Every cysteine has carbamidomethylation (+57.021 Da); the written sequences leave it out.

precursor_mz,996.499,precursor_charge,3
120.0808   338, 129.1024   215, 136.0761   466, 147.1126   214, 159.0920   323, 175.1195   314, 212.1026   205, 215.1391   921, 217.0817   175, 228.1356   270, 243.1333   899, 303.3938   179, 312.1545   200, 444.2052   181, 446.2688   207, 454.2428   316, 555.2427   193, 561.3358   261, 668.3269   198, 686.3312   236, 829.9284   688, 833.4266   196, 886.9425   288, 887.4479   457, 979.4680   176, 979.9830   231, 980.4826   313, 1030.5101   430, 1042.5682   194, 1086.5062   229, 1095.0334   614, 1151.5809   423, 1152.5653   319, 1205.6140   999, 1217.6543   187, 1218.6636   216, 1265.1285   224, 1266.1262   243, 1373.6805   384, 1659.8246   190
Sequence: IESEGGLIETWNPNNKPFQCAGVALSR (90%)
Modified residues: only the fixed ones
Monoisotopic mass: 2986.4607 Da
Backbone bonds with an ion: 12 of 26
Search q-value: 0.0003
Stretches of unproven order: I1-E2, S3-E4, G5-L7, P13-K16, P17-Q19, C20-V23, A24-S26
Fragment assignments:
120.0808   338 immonium F, 129.1024   215 ?, 136.0761   466 ?, 147.1126   214 ?, 159.0920   323 immonium W, 175.1195   314 y1, 212.1026   205 internal-NP, 215.1391   921 a2, 217.0817   175 internal-ES, 228.1356   270 internal-GGL, 243.1333   899 b2, 303.3938   179 ?, 312.1545   200 b3-H2O, 444.2052   181 ?, 446.2688   207 y4, 454.2428   316 internal-PNNK, 555.2427   193 b6-H2O, 561.3358   261 ?, 668.3269   198 b7-H2O, 686.3312   236 b7, 829.9284   688 y15²⁺, 833.4266   196 y8, 886.9425   288 y16²⁺, 887.4479   457 y16²⁺ isotope, 979.4680   176 ?, 979.9830   231 y17²⁺, 980.4826   313 y17²⁺ isotope, 1030.5101   430 y18²⁺, 1042.5682   194 ?, 1086.5062   229 y19-NH3²⁺, 1095.0334   614 y19²⁺, 1151.5809   423 y20²⁺, 1152.5653   319 ?, 1205.6140   999 y11, 1217.6543   187 ?, 1218.6636   216 ?, 1265.1285   224 y23²⁺, 1266.1262   243 ?, 1373.6805   384 ?, 1659.8246   190 ?

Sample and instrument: Cleavage enzyme: trypsin. The fragmentation method was HCD.